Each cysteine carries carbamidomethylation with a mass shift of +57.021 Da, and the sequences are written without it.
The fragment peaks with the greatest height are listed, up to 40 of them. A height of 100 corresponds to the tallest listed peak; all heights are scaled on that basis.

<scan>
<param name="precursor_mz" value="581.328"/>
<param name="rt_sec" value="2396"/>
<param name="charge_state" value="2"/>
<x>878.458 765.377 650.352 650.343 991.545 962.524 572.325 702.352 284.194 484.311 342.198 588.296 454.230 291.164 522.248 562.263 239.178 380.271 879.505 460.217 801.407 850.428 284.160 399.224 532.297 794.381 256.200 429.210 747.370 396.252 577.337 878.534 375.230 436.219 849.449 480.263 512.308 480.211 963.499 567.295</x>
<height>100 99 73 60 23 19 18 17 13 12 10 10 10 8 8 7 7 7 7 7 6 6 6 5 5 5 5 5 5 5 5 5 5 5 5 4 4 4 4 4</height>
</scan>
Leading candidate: GLLLDPVYSGK
Conf.: almost certain, 99%
Modified residues: none
Explained intensity: 61%
Protein: D-cysteine desulfhydrase (CCNA_02112, A0A0H3CB47)
Position in protein: 281-291
Species: Caulobacter vibrioides
Stretches of unproven order: G1-L2, P6-V7, S9-K11
Annotated peaks: a3 (256.200) | b3 (284.194) | y3 (291.164) | y4-H2O (436.219) | y4 (454.230) | a5 (484.311) | b5 (512.308) | precursor-H2O 2+ (572.325) | y6 (650.352) | y7-H2O (747.370) | y7 (765.377) | y8 (878.458) | y9 (991.545)

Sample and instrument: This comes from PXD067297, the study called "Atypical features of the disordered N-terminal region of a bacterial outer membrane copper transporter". Derived from Caulobacter vibrioides NA1000. Sample conditions: strain: NA1000; medium: PYE. Protease for the digest: trypsin. Instrument | timsTOF Pro.